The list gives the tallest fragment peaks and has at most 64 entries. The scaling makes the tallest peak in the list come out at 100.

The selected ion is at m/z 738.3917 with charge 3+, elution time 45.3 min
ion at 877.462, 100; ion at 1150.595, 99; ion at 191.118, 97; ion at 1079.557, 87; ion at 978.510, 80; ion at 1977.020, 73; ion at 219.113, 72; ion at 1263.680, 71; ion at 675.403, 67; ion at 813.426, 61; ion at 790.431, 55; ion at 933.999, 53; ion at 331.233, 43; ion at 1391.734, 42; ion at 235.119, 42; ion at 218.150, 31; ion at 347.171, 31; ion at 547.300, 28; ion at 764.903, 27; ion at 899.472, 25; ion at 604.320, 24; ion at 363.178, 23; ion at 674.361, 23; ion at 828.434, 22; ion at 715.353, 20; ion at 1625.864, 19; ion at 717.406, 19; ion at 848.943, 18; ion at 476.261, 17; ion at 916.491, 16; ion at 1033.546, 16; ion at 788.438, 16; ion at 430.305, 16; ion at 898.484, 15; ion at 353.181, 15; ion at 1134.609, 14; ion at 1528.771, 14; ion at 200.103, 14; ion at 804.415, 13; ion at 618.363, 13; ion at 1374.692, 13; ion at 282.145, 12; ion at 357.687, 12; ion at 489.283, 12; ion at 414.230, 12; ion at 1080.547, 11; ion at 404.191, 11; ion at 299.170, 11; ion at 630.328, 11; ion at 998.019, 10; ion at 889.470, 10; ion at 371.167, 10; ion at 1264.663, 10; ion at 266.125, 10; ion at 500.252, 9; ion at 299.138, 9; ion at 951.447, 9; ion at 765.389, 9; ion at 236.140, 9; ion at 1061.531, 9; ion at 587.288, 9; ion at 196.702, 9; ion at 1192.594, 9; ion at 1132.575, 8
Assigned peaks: 191.118 -> a2+, 200.103 -> int AQ, 218.150 -> y2+, 219.113 -> b2+, 235.119 -> int PH, 266.125 -> int HQ, 299.170 -> int QGL, 331.233 -> y3+, 347.171 -> b3+, 363.178 -> int PHQ, 404.191 -> b4+, 430.305 -> y4+, 476.261 -> int PHQL, 500.252 -> b5-NH3+, 547.300 -> int PHQLA, 675.403 -> y7+, 764.903 -> y15++, 790.431 -> y8+, 804.415 -> b8-H2O+, 813.426 -> y16++, 848.943 -> y17++, 877.462 -> y9+, 933.999 -> y19++, 978.510 -> y10+, 998.019 -> y20++, 1033.546 -> y21++, 1079.557 -> y11+, 1132.575 -> y12-H2O+, 1134.609 -> b11+, 1150.595 -> y12+, 1263.680 -> y13+, 1391.734 -> y14+, 1977.020 -> y20-H2O+
Peptide: FAQGLAPHQLATTSDGSTVLAK
Probability: 99%
Formula: C97H157N27O32 | Theoretical neutral mass: 2212.1488 Da | Precursor mass error: +2.0 ppm | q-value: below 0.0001 | Taxon: Sordaria macrospora

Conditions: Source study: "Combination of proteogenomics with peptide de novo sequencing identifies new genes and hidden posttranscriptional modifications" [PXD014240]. The sample derives from Sordaria macrospora. The sample: strain: R19027 (wild type); genotype: wild type; genome: PRJNA391581; material: mycelium; time: 7 days; medium: BMM liquid medium; method: trypsin digestion, pH 8. Digestion was done with trypsin.